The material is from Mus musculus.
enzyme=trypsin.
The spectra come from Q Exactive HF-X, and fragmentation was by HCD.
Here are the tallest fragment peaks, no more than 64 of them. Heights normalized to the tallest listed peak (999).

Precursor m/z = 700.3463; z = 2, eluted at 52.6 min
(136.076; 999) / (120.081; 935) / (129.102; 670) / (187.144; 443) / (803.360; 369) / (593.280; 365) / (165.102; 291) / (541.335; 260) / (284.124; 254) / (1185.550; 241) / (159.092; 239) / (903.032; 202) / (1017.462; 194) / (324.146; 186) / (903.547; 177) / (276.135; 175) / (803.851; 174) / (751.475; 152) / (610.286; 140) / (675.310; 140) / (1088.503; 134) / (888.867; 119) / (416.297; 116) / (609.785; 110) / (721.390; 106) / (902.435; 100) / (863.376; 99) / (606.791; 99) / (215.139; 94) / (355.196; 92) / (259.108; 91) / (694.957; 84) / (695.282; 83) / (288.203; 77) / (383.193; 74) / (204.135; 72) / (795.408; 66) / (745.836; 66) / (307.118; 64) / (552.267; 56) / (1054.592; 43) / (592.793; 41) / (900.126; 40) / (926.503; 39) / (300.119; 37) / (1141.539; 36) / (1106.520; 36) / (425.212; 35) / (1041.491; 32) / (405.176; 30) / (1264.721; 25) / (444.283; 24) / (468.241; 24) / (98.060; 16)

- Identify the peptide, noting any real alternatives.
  {"TLPADVQSYYSR": "99%"}

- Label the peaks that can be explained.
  {"imm(Y)": 136.076, "a2": 187.144, "b2": 215.139, "internal PAD": 284.124, "internal PADV": 383.193, "y3": 425.212, "y10^2": 593.280, "y5": 675.310, "y6": 803.360, "y7": 902.435, "y8": 1017.462, "y9": 1088.503, "y10": 1185.550}

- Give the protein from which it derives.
  SR-related CTD-associated factor 11 (Scaf11, E9PZM7), residues 1170 to 1181.

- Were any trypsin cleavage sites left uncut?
  Count: 0.

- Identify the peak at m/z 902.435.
  m/z: 902.435 | Ion: y7 | Description: the last 7 residues (VQSYYSR), charge 1+

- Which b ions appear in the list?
  b2.